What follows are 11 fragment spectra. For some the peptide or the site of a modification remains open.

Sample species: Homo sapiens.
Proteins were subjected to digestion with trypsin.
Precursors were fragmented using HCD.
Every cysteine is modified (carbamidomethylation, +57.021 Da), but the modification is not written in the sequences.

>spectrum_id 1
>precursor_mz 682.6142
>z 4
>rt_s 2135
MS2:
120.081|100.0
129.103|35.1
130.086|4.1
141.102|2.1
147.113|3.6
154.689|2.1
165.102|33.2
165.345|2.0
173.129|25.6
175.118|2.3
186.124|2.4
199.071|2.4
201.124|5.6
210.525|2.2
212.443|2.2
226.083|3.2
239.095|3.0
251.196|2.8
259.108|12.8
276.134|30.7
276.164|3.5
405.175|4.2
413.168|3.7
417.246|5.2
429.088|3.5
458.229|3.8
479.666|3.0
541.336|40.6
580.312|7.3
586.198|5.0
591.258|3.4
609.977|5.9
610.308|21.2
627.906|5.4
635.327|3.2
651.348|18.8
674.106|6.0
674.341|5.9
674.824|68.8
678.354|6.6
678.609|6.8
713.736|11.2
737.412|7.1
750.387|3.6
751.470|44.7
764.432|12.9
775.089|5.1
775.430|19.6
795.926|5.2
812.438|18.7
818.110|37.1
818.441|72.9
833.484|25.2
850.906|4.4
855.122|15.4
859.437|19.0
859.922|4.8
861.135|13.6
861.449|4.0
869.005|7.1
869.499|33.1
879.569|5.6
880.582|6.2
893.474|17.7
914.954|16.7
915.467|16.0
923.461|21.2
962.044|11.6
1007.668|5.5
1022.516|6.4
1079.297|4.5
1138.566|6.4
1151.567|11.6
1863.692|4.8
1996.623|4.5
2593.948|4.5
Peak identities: y1 +K (147.11), y5 (541.34), y7 +PL (751.47), y8 +K (879.57), y9 +K (1007.67), y15²⁺ (833.48), y16²⁺ +A (869.01), y22³⁺ (775.09), y23³⁺ +E (818.11), b2 +FQ (276.13), b3 +E (405.18), y1-H2O (129.10), y1-NH3 (130.09), b2-NH3 (259.11), prec-NH3⁴⁺ (678.35), internal PAED (413.17), immonium F (120.08), prec-NH3⁴⁺ 13C (678.61), y23³⁺ 13C (818.44)
Sequence: FQENASEGKAPAEDVFKKPLPPTVK, 0.90
Mods: none
Bond coverage: 9 of 24

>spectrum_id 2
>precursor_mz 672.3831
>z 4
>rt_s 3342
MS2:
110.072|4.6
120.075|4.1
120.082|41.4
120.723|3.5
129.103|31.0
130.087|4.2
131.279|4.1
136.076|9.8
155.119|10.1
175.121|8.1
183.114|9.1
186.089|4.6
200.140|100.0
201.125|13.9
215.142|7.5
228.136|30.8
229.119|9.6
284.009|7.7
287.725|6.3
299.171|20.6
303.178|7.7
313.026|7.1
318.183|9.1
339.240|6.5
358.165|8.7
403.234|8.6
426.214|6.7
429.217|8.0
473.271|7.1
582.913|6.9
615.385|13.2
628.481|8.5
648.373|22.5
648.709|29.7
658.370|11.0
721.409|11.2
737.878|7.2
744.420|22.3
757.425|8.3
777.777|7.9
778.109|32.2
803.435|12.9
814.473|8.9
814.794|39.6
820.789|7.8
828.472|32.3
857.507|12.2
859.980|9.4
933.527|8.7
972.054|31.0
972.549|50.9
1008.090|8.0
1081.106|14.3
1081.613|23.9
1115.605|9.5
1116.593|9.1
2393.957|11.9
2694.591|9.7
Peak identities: y1 +R (175.12), y2 +Q (303.18), y5 +QQV (658.37), y7 +AV (828.47), y16²⁺ (972.05), y16³⁺ (648.37), y18²⁺ +FA (1081.11), y20³⁺ +GL (777.78), b2 +NI (228.14), y12-NH3²⁺ (737.88), a2 (200.14), internal IQG (299.17), internal GLF (318.18), internal PLK (339.24), immonium F (120.08), y16³⁺ 13C (648.71), y16²⁺ 13C (972.55), y18²⁺ 13C (1081.61)
Sequence: NIQGLFAPLKLQMEFKAVQQVQR, 0.90
Mods: none
Bond coverage: 8 of 22

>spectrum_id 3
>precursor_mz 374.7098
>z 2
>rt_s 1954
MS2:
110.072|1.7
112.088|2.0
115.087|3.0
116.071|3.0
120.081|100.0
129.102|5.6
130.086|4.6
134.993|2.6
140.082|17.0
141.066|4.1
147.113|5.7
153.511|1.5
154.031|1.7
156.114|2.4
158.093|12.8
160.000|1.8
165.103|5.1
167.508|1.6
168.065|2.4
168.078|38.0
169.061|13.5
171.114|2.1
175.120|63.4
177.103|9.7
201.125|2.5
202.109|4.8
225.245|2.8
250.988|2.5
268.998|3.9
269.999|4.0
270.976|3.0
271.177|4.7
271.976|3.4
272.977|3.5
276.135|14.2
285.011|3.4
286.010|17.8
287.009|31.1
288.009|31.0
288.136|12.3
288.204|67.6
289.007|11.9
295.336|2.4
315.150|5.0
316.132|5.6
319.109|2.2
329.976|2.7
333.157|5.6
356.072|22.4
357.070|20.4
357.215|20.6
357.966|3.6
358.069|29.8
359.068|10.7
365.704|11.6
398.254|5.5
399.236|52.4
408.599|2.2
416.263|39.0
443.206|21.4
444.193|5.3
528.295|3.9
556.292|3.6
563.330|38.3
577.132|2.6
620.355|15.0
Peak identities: y1 +R (175.12), y2 +L (288.20), y3 +Q (416.26), y4 +F (563.33), y5 +G (620.36), b3 +QGF (333.16), y2-NH3 (271.18), y3-H2O (398.25), y3-NH3 (399.24), b2-H2O (168.08), b2-NH3 (169.06), b3-H2O (315.15), b3-NH3 (316.13), b4-H2O (443.21), b4-NH3 (444.19), b5-H2O (556.29), a2 (158.09), prec-H2O²⁺ (365.70), internal FQ (276.14), immonium R-NH3 (112.09), immonium F (120.08)
Sequence: QGFQLR, 0.99
Mods: none
Bond coverage: 5 of 5

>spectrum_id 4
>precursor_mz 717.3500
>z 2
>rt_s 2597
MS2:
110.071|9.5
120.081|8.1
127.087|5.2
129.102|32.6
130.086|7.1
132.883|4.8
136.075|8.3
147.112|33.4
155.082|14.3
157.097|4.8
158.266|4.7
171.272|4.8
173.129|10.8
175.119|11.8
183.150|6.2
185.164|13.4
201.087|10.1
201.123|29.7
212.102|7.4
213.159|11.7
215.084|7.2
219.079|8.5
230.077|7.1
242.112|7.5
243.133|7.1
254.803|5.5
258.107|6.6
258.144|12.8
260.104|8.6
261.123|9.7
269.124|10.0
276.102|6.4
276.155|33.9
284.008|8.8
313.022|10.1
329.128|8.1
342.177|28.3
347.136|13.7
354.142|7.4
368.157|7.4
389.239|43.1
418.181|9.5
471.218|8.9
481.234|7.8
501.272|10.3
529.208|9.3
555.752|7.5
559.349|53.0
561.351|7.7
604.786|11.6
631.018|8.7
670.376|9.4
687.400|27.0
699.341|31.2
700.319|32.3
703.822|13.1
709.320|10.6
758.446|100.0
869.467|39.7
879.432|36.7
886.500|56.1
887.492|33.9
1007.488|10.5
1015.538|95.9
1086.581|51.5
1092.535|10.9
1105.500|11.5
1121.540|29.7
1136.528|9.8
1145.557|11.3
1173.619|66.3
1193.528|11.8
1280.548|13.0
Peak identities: y1 +K (147.11), y2 +E (276.16), y3 +L (389.24), y5 +GL (559.35), y6 +Q (687.40), y7 +A (758.45), y8 +Q (886.50), y9 +E (1015.54), y10 +A (1086.58), y11 +S (1173.62), b3 +AGM (260.10), b4 +S (347.14), b5 +A (418.18), y1-H2O (129.10), y1-NH3 (130.09), y2-H2O (258.14), y6-NH3 (670.38), y8-NH3 (869.47), b4-H2O (329.13), b6-H2O (529.21), internal AE (201.09), internal MS (219.08), internal LE (243.13), internal EQ (258.11), internal GMS (276.10)
Sequence: AGMSAEQAQGLLEK with an M+1 precursor, 0.90
Mods: none
Bond coverage: 10 of 13

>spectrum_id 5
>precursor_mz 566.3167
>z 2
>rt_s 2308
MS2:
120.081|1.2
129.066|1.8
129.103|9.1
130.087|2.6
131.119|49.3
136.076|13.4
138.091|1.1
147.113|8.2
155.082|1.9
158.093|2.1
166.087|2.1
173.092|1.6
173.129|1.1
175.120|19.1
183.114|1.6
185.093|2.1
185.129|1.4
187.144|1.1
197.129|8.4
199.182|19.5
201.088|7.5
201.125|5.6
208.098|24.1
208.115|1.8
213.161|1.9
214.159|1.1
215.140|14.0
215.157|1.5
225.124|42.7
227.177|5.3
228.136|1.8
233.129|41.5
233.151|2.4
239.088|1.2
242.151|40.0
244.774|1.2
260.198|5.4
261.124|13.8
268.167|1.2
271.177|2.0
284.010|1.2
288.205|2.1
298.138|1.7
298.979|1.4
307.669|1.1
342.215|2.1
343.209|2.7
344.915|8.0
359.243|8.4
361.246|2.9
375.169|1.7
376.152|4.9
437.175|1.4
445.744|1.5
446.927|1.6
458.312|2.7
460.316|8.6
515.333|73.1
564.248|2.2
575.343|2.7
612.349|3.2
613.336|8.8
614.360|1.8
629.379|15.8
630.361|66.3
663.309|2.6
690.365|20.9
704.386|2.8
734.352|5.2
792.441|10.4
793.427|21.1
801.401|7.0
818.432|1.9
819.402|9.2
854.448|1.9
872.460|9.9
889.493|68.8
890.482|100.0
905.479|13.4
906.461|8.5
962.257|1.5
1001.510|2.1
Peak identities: y1 +R (175.12), y2 +L (288.21), y3 +A (359.24), y4 +V (458.31), y5 +G (515.33), y6 +N(deam) (630.36), y7 +Y (793.43), y8 +P (890.48), y8²⁺ (445.74), b2 +LQ (242.15), y1-NH3 (158.09), y2-NH3 (271.18), y3-NH3 (342.22), y6-NH3 (613.34), y9-NH3 (1001.51), b2-NH3 (225.12), a2 (214.16), internal AL (185.13), internal GVA (228.14), internal PY-CO (233.13), internal PY (261.12), internal PYN(deam) (376.15), immonium Y (136.08)
Sequence: LQPYN(deam)GVALR, 0.90
Mods: deamidation on N5
Bond coverage: 8 of 9

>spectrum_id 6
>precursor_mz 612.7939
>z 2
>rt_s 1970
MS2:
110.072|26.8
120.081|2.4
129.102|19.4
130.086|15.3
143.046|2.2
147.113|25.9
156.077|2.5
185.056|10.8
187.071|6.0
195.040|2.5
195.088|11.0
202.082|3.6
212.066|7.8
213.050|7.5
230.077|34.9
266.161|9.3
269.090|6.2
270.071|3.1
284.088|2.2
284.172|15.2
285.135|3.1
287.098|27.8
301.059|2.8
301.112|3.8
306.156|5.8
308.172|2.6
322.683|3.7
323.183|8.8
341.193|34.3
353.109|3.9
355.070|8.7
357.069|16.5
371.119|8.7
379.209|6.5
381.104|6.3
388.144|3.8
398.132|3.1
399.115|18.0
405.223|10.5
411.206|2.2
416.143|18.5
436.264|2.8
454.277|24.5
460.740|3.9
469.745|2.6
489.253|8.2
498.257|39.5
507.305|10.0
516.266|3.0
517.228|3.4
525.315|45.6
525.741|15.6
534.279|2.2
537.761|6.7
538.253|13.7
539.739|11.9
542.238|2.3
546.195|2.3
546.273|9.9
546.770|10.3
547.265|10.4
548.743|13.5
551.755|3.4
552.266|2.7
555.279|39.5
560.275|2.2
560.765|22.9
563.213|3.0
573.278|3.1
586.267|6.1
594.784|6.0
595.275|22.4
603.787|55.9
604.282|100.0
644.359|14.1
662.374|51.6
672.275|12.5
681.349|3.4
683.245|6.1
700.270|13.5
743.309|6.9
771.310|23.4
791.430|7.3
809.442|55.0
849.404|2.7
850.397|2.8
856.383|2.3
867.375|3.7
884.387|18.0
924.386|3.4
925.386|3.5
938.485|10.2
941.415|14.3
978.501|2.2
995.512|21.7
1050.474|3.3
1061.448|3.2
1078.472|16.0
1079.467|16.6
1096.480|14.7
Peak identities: y1 +K (147.11), y2 +H (284.17), y3 +G (341.19), y4 +L (454.28), y5 +A (525.32), y6 +H (662.37), y7 +F (809.44), y7²⁺ (405.22), y8 +E (938.49), y8²⁺ (469.75), y9 +G (995.51), y9²⁺ (498.26), y10²⁺ +N (555.28), b2 +DN (230.08), b3 +G (287.10), b4 +E (416.14), b5 +F (563.21), b6 +H (700.27), b7 +A (771.31), b8 +L (884.39), b9 +G (941.42), b10 +H (1078.47), b10²⁺ (539.74), y1-H2O (129.10), y1-NH3 (130.09), y2-H2O (266.16), y3-H2O (323.18), y4-H2O (436.26), y8-H2O²⁺ (460.74), y9-H2O²⁺ (489.25), y10-H2O²⁺ (546.27), y10-NH3²⁺ (546.77), b2-H2O (212.07), b2-NH3 (213.05), b3-H2O (269.09), b3-NH3 (270.07), b4-H2O (398.13), b4-NH3 (399.12), b6-NH3 (683.25), b9-NH3 (924.39), b10-NH3 (1061.45), a2 (202.08), a4 (388.14), a6 (672.28), a7 (743.31), a10 (1050.47), prec-H2O²⁺ (603.79), prec-NH3²⁺ (604.28), internal GE (187.07), internal GH (195.09), internal FH (285.14), internal NGE (301.11), internal LGH (308.17), internal HALG (379.21), immonium H (110.07), immonium F (120.08), b9-NH3 13C (925.39), b10 13C (1079.47)
Sequence: DNGEFHALGHK, 0.99
Mods: none
Bond coverage: 10 of 10

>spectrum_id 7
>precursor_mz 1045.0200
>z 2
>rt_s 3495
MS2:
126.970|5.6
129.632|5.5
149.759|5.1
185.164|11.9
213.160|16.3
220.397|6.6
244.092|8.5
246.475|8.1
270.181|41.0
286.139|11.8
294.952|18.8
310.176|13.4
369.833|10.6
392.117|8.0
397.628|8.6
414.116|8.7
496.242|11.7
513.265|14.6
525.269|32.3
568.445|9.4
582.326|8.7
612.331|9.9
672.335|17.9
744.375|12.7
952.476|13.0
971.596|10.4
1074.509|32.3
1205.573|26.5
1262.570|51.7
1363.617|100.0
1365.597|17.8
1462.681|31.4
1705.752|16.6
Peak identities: y2 +YK (310.18), y5 +GSA (525.27), y6 +F (672.34), y10 (1074.51), y12 +GM (1262.57), y13 +T (1363.62), y14 +V (1462.68), b2 +IV (213.16), b3 +G (270.18), a2 (185.16), internal DQ (244.09), internal GLD (286.14)
Sequence: IVGLDQVTGMTETAFGSAYK with an M+1 precursor, 0.90
Mods: none
Bond coverage: 9 of 19

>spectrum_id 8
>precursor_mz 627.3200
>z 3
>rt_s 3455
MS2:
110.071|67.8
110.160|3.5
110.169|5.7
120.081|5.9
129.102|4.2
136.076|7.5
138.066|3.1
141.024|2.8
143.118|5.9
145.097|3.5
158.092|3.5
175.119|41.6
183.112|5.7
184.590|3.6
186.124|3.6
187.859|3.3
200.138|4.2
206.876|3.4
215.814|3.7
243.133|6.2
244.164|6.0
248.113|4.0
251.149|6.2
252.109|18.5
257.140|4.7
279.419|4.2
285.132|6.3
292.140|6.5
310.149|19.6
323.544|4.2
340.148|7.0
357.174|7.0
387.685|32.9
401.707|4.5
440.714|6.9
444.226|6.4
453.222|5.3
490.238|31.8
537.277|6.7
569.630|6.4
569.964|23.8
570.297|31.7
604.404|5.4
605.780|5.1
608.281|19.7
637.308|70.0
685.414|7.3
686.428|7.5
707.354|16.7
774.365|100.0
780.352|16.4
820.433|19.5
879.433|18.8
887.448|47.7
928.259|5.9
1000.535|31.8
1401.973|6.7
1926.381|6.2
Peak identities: y1 +R (175.12), y3 +WE (490.24), y4 +F (637.31), y5 +H (774.37), y5²⁺ (387.69), y6 +I (887.45), y6²⁺ (444.23), y7 +L (1000.54), y13³⁺ (569.63), b3 +TAH (310.15), b5 +NL (537.28), b7 +EN (780.35), b8 +V (879.43), y1-NH3 (158.09), b3-H2O (292.14), a2 (145.10), internal LE (243.13), internal IH (251.15), internal HN (252.11), internal HF-CO (257.14), internal HF (285.13), internal NLE (357.17), immonium H (110.07), immonium F (120.08), y13³⁺ 13C (569.96), y13³⁺ 13C2 (570.30)
Sequence: TAHNLENVLIHFWER with an M+1 precursor, 0.75; alternatively TAHNLEN(deam)VLIHFWER, 0.15
A deamidated peptide is hard to tell from a heavier isotope of the unmodified one.

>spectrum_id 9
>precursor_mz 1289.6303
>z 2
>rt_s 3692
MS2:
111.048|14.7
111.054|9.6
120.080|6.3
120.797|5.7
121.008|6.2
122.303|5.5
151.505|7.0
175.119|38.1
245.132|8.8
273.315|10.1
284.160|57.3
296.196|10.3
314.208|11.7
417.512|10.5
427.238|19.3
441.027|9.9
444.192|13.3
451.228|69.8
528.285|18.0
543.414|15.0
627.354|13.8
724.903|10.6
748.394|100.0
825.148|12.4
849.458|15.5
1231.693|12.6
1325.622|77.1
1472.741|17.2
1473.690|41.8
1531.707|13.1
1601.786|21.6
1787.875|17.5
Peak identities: y1 +R (175.12), y3 +FE (451.23), y6 +PTV (748.39), y7 +T (849.46), y11 (1325.62), b3-H2O (284.16), b5-H2O (528.29), b6-H2O (627.35), internal LM (245.13), internal SLL-H2O (296.20), internal SLL (314.21), immonium F (120.08)
Sequence: TSLLMVFADGAFPESYTPTVFER, 0.60

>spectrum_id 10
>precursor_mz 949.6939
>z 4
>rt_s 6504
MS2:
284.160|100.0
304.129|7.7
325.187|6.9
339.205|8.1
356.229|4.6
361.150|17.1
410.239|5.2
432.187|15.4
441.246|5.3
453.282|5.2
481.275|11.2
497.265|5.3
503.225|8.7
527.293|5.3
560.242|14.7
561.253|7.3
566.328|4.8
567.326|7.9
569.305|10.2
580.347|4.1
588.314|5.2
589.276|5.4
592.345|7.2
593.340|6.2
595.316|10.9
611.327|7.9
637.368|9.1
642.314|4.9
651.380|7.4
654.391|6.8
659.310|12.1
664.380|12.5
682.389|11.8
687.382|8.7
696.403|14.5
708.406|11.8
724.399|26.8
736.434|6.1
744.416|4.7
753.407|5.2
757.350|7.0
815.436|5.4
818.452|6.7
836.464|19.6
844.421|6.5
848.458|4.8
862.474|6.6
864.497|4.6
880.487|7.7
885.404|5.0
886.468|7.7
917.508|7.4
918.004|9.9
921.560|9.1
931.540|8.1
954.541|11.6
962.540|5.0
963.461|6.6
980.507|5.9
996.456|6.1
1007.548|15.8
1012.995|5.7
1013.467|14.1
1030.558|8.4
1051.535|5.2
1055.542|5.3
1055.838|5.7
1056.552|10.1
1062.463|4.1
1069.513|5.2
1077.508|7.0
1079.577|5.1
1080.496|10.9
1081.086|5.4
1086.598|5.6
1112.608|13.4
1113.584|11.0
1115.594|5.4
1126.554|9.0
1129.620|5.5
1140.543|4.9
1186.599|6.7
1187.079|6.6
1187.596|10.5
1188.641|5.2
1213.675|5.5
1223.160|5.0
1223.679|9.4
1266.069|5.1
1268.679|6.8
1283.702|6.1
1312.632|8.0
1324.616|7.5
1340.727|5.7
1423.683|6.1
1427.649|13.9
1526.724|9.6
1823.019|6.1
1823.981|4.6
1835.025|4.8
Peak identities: y5 (527.29), y6 +D (642.31), y7 +D (757.35), y8 +Q (885.40), y9 +Q (1013.47), y10 +I (1126.55), y11 +W (1312.63), y12 +D (1427.65), y13 +V (1526.72), y17²⁺ (963.46), y18²⁺ +V (1013.00), y19²⁺ +E (1077.51), b10 (1080.50), b11²⁺ +P (589.28), b12 +F (1324.62), b13 +V (1423.68), y9-NH3 (996.46), b10-H2O (1062.46)
Sequence: EGDLSTKYDAPFVFAEVNADVVDWIQQDDGSVHK with an M+1 precursor, 0.85; alternatively EGDLSTKYDAPFVFAEVN(deam)ADVVDWIQQDDGSVHK, 0.05
A deamidated peptide is hard to tell from a heavier isotope of the unmodified one.
Mods: none
Bond coverage: 16 of 33

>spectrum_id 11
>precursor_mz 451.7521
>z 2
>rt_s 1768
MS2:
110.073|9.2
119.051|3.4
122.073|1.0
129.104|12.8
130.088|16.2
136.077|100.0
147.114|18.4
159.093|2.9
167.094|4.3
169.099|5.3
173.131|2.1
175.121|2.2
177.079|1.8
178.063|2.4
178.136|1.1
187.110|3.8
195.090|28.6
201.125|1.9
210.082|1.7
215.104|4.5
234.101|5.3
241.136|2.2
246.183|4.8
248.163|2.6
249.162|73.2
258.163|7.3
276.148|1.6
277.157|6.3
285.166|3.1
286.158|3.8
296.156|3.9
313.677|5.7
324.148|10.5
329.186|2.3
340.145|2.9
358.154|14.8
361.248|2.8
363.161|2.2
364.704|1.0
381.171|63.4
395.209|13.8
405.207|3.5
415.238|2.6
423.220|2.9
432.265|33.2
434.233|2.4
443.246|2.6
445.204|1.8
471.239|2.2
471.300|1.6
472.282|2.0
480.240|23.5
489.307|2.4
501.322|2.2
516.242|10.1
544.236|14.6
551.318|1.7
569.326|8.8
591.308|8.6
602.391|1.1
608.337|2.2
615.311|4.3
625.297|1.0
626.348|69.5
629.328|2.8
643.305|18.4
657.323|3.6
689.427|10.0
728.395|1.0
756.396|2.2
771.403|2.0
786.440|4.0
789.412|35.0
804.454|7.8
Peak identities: y1 +K (147.11), y2 +V (246.18), y3 +W (432.27), y4 +H (569.33), y4²⁺ (285.17), y5 +G (626.35), y5²⁺ (313.68), y6 +Y (789.41), y6²⁺ (395.21), b2 +LY (277.16), b4 +GH (471.24), b5 +W (657.32), b6 +V (756.40), y1-H2O (129.10), y1-NH3 (130.09), y3-NH3 (415.24), y4-H2O (551.32), a2 (249.16), a4 (443.25), a5 (629.33), a6 (728.40), internal GH-CO (167.09), internal GH (195.09), internal WV-CO (258.16), internal WV (286.16), internal HW-CO (296.16), internal HW (324.15), internal YGH (358.15), internal GHW (381.17), internal HWV (423.22), internal GHWV (480.24), internal YGHW (544.24), immonium H (110.07), immonium Y (136.08), immonium W (159.09)
Sequence: LYGHWVK, 0.70; alternatively IYGHWVK, 0.25
Mass alone cannot separate the I and L versions.